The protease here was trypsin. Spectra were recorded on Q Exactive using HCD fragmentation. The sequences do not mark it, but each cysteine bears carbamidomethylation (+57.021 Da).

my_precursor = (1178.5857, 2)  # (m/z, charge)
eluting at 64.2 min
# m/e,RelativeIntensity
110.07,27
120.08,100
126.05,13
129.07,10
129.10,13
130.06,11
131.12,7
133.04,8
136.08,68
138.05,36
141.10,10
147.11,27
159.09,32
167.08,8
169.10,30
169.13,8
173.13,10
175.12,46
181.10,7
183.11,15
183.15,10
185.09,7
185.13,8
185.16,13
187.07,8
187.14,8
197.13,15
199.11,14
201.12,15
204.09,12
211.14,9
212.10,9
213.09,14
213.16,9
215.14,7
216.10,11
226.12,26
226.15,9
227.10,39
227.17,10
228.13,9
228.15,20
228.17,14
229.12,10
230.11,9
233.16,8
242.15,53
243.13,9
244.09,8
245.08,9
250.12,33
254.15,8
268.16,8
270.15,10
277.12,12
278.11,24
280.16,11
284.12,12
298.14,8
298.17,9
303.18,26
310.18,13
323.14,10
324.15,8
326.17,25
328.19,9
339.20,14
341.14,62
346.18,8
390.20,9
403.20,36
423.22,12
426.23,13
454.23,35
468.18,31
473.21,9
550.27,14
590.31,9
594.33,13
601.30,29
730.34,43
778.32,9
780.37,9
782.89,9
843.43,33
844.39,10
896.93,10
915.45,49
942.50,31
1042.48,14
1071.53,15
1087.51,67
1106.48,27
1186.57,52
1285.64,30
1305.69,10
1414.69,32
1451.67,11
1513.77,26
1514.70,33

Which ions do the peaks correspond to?
147.11 y1 | 310.18 y2 | 594.33 y5 | 915.45 y8 | 1087.51 y10 | 1186.57 y11 | 1285.64 y12 | 1414.69 y13 | 1513.77 y14 | 213.09 b2 | 284.12 b3 | 341.14 b4 | 454.23 b5 | 601.30 b6 | 730.34 b7 | 843.43 b8 | 942.50 b9 | 1071.53 b10 | 129.10 y1-18 | 323.14 b4-18 | 185.09 a2 | 426.23 a5 | 226.12 internal PAG | 242.15 internal AGI | 328.19 internal VEV | 339.20 internal PAGI | 390.20 internal IFE | 120.08 imm. F | 136.08 imm. Y

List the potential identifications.
* DPAGIFELVEVVGN[+0.9840]GTYGQVYK (confidence 0.98)